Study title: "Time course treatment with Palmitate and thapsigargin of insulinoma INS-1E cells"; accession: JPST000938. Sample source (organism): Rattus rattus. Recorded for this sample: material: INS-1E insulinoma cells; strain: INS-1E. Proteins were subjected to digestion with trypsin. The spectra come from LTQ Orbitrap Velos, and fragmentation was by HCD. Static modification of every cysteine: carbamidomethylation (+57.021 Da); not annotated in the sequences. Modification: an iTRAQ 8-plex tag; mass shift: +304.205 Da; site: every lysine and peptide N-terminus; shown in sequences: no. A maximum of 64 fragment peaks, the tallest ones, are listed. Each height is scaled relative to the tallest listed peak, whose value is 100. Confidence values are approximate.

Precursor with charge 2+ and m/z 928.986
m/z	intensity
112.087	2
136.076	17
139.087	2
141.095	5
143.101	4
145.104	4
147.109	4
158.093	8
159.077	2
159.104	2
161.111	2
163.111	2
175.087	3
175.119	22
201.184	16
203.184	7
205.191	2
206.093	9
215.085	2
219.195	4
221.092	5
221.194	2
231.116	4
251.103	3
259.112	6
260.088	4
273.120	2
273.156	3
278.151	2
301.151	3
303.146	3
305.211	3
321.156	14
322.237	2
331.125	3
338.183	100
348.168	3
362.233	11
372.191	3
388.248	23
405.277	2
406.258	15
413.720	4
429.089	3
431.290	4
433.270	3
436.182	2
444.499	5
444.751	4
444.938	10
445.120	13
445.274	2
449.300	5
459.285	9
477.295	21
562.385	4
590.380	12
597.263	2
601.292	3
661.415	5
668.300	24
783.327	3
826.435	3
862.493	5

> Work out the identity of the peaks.
175.119 = y(1), 338.183 = y(2), 597.263 = y(5), 668.300 = y(6), 783.327 = y(7), 406.258 = b(1), 477.295 = b(2), 590.380 = b(3), 661.415 = b(4), 862.493 = b(7), 158.093 = y(1)-NH3, 321.156 = y(2)-NH3, 436.182 = y(3)-NH3, 459.285 = b(2)-H2O, 449.300 = a(2), 562.385 = a(3), 159.077 = AS internal, 260.088 = SGD internal, 273.120 = ASGG internal, 301.151 = SGGV internal, 331.125 = DASG internal, 112.087 = R-NH3 immonium, 136.076 = Y immonium, 305.211 = tag ion

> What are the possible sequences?
TALASGGVLDASGDYR [very high]

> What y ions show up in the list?
y1, y2, y5, y6 and y7.

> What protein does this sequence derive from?
Beta-1,4-glucuronyltransferase 1 (B4gat1, D3ZHA1, Rattus norvegicus), residues 65 to 80.

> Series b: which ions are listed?
b1, b2, b3, b4 and b7.

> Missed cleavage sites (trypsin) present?
Count: 0.